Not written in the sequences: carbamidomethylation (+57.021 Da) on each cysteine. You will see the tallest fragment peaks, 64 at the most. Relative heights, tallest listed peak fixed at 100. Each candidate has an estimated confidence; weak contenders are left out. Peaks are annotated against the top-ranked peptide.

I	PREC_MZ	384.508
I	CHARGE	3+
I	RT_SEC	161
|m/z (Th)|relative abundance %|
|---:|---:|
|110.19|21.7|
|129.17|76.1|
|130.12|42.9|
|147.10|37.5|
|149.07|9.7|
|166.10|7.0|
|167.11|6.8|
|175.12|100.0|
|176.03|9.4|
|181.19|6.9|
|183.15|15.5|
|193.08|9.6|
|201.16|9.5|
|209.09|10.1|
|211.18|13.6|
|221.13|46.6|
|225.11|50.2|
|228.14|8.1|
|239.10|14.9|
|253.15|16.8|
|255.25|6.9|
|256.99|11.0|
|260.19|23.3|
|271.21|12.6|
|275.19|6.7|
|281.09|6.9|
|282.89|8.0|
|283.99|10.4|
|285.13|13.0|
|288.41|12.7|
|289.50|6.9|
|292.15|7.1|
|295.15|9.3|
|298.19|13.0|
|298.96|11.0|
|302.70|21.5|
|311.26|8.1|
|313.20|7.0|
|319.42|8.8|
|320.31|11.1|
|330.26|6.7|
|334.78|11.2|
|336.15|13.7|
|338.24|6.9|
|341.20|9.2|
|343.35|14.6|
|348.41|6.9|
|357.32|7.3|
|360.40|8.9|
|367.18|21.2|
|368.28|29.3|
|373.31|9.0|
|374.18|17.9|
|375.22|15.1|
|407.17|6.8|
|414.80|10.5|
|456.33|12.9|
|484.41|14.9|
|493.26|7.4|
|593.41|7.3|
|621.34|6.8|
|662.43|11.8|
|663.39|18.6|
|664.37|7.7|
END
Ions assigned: y1 +K (147.10), y2 +L (260.19), y5++ +M(+15.99)HD (330.26), b2 +M(+15.99)H (285.13), b4 +HA (493.26), y1-H2O (129.17), y4++ or a2 (256.99), immonium H (110.19)
Possible peptides:
  M(+15.99)HHAM(+15.99)HDLK (99%)
Chemical formula: C47H74N16O14S2; Intensity explained: 19%; Protein match: Fumarate reductase subunit D (frdD, P0A8Q4); Protein positions: 83-91; Taxon: Escherichia coli; Precursor neutral mass: 1150.502 Da; Residues whose order the peaks leave open: M1-H2, H3-A4, M5-D7

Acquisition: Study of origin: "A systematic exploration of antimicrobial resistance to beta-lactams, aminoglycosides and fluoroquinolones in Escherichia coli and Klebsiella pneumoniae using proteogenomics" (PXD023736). The sample material stems from Escherichia coli. Digested with trypsin. Data were collected with HCD fragmentation on Orbitrap Fusion Lumos. The fragment scans are low resolution (about ±0.5 m/z).